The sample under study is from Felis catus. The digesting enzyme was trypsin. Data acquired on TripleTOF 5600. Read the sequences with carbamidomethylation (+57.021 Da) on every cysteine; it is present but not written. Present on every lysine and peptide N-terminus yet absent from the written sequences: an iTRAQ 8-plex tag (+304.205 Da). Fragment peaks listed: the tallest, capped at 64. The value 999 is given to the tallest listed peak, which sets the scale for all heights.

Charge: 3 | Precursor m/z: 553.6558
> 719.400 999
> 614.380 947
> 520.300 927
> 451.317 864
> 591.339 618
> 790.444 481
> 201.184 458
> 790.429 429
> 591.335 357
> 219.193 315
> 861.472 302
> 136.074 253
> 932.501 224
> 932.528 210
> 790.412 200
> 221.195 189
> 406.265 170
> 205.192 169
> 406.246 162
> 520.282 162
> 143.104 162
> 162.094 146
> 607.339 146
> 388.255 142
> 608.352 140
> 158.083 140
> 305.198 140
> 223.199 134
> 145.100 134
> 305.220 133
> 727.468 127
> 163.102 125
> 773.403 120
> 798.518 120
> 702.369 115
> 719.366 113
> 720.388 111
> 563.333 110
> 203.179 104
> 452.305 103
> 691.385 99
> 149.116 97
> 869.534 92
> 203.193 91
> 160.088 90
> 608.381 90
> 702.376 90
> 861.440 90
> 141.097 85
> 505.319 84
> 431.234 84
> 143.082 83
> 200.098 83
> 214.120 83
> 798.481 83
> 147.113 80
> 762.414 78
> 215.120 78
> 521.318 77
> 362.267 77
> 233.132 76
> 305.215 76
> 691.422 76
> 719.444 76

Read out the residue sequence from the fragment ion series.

The 3+ precursor at m/z 553.6558 corresponds to a neutral mass of 1657.946 Da.

y series (read from the C-terminus; start 19.018, water plus a proton):
y1 451.317: +432.299 = K(+304.21)
y2 614.380: +163.063 = Y
y3 727.468: +113.088 = L/I
y4 798.518: +71.050 = A
Intact peptide (MH+) less the final y ion: 860.43 = an unresolved gap

b-ion series, N-terminus onward, starting at 1.007 (a proton):
b1 406.265: +405.258 = T with the terminal +304.21
b2 520.300: +114.035 = N
b3 591.339: +71.039 = A
b4 719.400: +128.061 = Q
b5 790.429: +71.029 = A
b6 861.472: +71.043 = A
b7 932.501: +71.029 = A
The gap from the last b ion to the whole peptide (MH+, less water) is 708.44, which corresponds to an unresolved gap

Peptide match TNAQAAALYK; calc. mass 1657.961 Da. Note that the steps do not separate L from I.

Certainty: confident, 99%
Peaks accounted for:
imm. Y 136.074
internal-AA 143.082
internal-AAA 214.120
b1 406.265
y1 451.317
b2 520.300
b3 591.339
y2 614.380
b4-NH3 702.369
b4 719.400
y3 727.468
b5-NH3 773.403
b5 790.429
y4 798.518
b6 861.472
y5 869.534
b7 932.501